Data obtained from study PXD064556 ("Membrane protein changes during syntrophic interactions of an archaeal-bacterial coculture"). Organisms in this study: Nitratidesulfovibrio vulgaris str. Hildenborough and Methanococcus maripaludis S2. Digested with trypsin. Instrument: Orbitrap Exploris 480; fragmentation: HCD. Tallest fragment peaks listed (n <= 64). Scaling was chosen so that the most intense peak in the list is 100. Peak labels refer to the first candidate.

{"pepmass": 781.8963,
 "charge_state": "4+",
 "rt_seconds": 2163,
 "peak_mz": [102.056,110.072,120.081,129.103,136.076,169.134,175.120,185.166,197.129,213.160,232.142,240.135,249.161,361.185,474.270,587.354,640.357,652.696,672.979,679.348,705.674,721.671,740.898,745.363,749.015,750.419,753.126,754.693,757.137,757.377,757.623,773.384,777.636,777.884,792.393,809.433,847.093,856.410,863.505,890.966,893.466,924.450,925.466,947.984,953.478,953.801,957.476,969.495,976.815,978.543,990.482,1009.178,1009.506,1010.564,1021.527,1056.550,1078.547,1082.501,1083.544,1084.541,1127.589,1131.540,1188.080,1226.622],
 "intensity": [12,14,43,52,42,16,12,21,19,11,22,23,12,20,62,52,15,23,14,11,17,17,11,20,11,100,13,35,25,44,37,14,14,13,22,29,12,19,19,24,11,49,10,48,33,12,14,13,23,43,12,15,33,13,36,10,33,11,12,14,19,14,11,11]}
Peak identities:
m/z 102.056: immonium E
m/z 110.072: immonium H
m/z 120.081: immonium F
m/z 136.076: immonium Y
m/z 169.134: a2
m/z 175.120: y1
m/z 197.129: b2
m/z 232.142: y2
m/z 361.185: y3
m/z 474.270: y4
m/z 587.354: y5
m/z 705.674: b18³⁺
m/z 740.898: y12²⁺
m/z 745.363: b13-H2O²⁺
m/z 750.419: y6
m/z 754.693: b19³⁺
m/z 777.636: precursor-NH3⁴⁺
m/z 777.884: precursor-NH3⁴⁺ iso1
m/z 792.393: b20³⁺
m/z 809.433: y13²⁺
m/z 856.410: b8
m/z 863.505: y7
m/z 890.966: y14²⁺
m/z 947.984: y15²⁺
m/z 969.495: b9
m/z 976.815: y24³⁺
m/z 1009.178: y25³⁺
m/z 1009.506: y25³⁺ iso1
m/z 1010.564: y8
m/z 1021.527: y16²⁺
m/z 1078.547: y17²⁺
m/z 1083.544: b10
m/z 1084.541: b10 iso1
m/z 1131.540: b19²⁺
m/z 1188.080: b20²⁺
Interpretation: VPAKDESELNFNYHRGQEFIYILEGR
Assignment confidence: 0.99
Modified residues: none; Monoisotopic mass: 3123.5414 Da; Precursor error: +4.7 ppm; Share of listed intensity explained: 61%; Protein match: DNA-binding protein (DVU_2251, Q729U7); Taxon: Nitratidesulfovibrio vulgaris; Observed mass: 3123.556 Da; Stretches of unproven order: A3-E8, R15-E18